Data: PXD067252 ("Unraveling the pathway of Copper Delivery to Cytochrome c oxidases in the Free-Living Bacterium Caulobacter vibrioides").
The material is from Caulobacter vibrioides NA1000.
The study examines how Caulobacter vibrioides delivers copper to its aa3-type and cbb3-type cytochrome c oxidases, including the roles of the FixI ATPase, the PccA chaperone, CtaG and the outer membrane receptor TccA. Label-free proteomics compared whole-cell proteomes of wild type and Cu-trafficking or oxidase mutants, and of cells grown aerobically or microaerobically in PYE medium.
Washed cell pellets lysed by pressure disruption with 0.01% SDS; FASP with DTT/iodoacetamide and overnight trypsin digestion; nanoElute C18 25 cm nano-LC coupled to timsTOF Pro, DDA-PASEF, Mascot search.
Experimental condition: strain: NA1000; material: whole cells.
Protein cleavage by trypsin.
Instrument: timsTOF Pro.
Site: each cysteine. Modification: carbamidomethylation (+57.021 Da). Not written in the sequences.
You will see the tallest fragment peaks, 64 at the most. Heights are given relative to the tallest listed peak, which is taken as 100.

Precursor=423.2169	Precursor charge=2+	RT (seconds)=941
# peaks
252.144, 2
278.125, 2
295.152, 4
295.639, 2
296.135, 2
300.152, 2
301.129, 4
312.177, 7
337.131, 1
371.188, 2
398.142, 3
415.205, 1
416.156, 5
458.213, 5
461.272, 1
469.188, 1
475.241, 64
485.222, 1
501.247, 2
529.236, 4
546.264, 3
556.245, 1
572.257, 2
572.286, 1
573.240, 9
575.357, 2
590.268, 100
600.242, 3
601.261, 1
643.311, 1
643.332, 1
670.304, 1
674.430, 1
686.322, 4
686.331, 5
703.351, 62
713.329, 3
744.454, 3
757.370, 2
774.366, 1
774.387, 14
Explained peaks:
  312.177 y(2)
  475.241 y(3)
  590.268 y(4)
  295.639 y(4)^2
  703.351 y(5)
  774.387 y(6)
  371.188 b(4)
  295.152 y(2)-NH3
  458.213 y(3)-NH3
  572.257 y(4)-H2O
  573.240 y(4)-NH3
  686.322 y(5)-NH3
  301.129 int(YH)
  416.156 int(DYH)
  529.236 int(LDYH)
Potential peptides:
#1 AALDYHR - high
Mods: none
Matched intensity: 85%
Bonds covered: 5 of 6
Neutral mass: 844.419 Da
Residues the ladder does not order: H6-R7